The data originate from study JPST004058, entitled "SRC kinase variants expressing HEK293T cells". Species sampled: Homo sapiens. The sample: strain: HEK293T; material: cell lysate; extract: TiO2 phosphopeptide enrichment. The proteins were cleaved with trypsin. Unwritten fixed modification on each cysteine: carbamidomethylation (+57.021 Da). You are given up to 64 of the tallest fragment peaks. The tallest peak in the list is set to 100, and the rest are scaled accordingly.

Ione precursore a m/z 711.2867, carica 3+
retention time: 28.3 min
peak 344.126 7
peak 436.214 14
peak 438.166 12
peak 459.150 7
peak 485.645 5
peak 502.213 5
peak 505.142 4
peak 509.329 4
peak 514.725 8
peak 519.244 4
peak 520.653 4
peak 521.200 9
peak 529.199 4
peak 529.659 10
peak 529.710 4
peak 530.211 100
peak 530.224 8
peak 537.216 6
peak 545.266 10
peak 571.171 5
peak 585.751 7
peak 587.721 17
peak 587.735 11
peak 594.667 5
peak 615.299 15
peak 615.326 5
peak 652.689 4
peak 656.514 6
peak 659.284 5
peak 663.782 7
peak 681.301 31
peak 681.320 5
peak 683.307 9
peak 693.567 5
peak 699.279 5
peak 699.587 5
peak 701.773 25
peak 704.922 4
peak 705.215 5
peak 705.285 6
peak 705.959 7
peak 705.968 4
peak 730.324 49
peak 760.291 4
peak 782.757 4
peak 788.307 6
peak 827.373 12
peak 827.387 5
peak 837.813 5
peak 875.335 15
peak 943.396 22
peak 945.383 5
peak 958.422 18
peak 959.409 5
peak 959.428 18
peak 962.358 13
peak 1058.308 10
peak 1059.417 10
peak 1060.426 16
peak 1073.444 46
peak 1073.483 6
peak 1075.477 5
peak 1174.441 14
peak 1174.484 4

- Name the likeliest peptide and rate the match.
  KDEELDPMDPSSY(+79.97)SDAPR 99%

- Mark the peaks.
  545.266 y5+
788.307 y6+
875.335 y7+
438.166 y7++
962.358 y8+
1059.417 y9+
530.211 y9++
1174.441 y10+
587.721 y10++
701.773 y12++
502.213 b4+
615.299 b5+
730.324 b6+
827.373 b7+
958.422 b8+
1073.444 b9+
537.216 b9++
585.751 b10++
837.813 b14++
521.200 y9-H2O++
663.782 b12-H2O++
705.285 precursor-H2O+++
344.126 int. DPM
459.150 int. DPMD
959.428 b8+ iso1

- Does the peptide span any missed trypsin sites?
  1 (after K1).

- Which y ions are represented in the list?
  y5, y6, y7, y8, y9, y10 and y12.